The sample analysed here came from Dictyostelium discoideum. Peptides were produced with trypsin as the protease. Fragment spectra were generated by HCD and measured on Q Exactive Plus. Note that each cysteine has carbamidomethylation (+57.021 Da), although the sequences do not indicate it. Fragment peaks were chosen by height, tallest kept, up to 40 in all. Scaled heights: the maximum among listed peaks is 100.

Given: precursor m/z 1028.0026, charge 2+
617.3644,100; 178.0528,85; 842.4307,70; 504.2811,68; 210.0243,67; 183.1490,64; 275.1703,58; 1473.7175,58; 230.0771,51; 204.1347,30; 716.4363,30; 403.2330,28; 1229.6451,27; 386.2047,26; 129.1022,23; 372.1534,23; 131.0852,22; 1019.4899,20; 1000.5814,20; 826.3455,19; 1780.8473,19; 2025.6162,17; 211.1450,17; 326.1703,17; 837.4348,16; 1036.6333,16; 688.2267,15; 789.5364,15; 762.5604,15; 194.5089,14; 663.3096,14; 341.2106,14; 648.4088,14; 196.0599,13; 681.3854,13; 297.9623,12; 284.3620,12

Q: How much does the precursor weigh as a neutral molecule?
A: The neutral mass is 2053.991 Da, from (m/z − 1.00728) × 2.

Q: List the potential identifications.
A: AANDPIDENDNGLVLTQAGK (prob. 0.99)

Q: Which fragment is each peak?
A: {"129.10": "y1-H2O", "183.15": "int(PI-CO)", "204.13": "y2", "211.15": "int(PI)", "230.08": "int(ND)", "275.17": "y3", "326.17": "int(DPI)", "372.15": "b4", "386.20": "y4-NH3", "403.23": "y4", "504.28": "y5", "617.36": "y6", "716.44": "y7", "826.35": "b8", "842.43": "y16²⁺", "1000.58": "y10", "1019.49": "precursor-NH3²⁺", "1229.65": "y12", "1473.72": "y14", "1780.85": "b17"}

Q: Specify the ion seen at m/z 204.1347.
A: Peak m/z 204.1347 -> y2: the last 2 residues (GK), charge 1+.

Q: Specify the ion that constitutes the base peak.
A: m/z 617.3644, ion y6, the last 6 residues (LTQAGK), charge 1+.